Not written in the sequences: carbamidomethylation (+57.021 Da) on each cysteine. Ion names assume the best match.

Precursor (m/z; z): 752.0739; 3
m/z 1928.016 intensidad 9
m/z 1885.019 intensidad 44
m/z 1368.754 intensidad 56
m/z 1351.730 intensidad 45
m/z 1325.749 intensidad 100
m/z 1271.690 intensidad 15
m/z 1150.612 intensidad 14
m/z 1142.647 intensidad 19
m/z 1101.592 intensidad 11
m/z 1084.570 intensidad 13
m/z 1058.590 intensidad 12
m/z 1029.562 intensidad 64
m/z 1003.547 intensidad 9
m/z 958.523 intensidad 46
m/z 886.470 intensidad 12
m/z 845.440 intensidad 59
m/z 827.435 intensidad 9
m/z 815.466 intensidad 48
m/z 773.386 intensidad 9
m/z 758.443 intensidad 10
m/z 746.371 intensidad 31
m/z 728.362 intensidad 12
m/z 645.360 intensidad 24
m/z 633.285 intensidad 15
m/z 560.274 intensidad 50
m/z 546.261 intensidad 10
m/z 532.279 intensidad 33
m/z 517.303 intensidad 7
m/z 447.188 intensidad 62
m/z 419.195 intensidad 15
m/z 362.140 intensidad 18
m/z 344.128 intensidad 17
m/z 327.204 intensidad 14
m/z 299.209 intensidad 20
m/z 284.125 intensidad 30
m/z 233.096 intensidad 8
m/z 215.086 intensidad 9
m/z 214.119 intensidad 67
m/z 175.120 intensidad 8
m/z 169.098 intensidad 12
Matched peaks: 517.303 y4; 645.360 y5; 758.443 y6; 815.466 y7; 1101.592 y9; 1271.690 y11; 1368.754 y12; 1928.016 y17; 214.119 b3; 327.204 b4; 773.386 b8; 886.470 b9; 1084.570 y9-NH3; 1351.730 y12-NH3; 299.209 a4; 284.125 int. PGE; 447.188 int. PGEY; 560.274 int. PGEYI
Candidate peptides:
1. GGVIPGEYIPAVDK(carb)GIQEQLK (very likely, 90%)
Modifications: carbamylation on K14; Calculated mass: 2253.2005 Da; Error: -0.3 ppm; Matched intensity: 47%; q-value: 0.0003; Observed mass: 2253.200 Da; Stretches of unproven order: G1-V3, P5-Y8, A11-V12, D13-K14, E18-K21

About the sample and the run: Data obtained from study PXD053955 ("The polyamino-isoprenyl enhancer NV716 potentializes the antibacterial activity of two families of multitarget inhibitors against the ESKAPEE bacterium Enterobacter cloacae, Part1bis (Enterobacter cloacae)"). The specimen is from Enterobacter cloacae. Recorded for this sample: strain: ATCC 23355; material: cell lysate; extract: streptavidin enrichment of click-labelled proteins. Digest: trypsin. MS used: Q Exactive Plus. Multiply charged fragments may be listed at their singly charged m/z, since the data were charge-deconvoluted.